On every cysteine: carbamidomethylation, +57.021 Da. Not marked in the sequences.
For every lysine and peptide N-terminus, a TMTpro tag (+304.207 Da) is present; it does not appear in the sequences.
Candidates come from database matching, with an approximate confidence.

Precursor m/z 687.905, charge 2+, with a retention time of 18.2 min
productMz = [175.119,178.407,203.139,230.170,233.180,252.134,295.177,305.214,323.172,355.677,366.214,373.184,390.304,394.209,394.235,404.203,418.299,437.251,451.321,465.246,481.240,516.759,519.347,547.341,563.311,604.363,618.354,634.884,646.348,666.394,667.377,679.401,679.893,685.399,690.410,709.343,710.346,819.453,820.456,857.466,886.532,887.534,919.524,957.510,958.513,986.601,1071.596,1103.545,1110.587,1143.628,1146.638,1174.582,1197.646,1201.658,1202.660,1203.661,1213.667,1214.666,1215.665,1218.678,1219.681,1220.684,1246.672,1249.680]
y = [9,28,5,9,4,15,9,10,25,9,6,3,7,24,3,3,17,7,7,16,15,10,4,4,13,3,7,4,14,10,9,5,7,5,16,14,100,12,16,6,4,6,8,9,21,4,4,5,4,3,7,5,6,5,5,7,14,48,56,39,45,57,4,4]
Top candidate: ITGNPVVTNR
Probability correct: 90%
PTMs: only the fixed ones
Bond coverage: 5 of 9
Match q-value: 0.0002
Protein match: Helicase MOV-10 (MOV10, Q9HCE1)
Position in protein: 261-270
Protein's organism: Homo sapiens
Assigned peaks: y1 (175.119) | y6 (685.399) | y9 (957.510) | b1 (418.299) | b2 (519.347) | b4 (690.410) | b6 (886.532) | y3-NH3 (373.184) | a1 (390.304) | whole tag (305.214)

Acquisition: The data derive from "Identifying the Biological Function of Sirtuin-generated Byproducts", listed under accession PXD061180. Source organism: Homo sapiens. Sample details: strain: HCT116; material: cell lysate; extract: soluble fraction after 48-58 °C heat gradient; multiplexed treatments: water control, O-acetyl-ADP-ribose, ADP-ribose, nicotinamide, NAD, AMP (1 mM each). The protease used was trypsin. The instrument was Orbitrap Fusion Lumos, and the fragmentation method was HCD.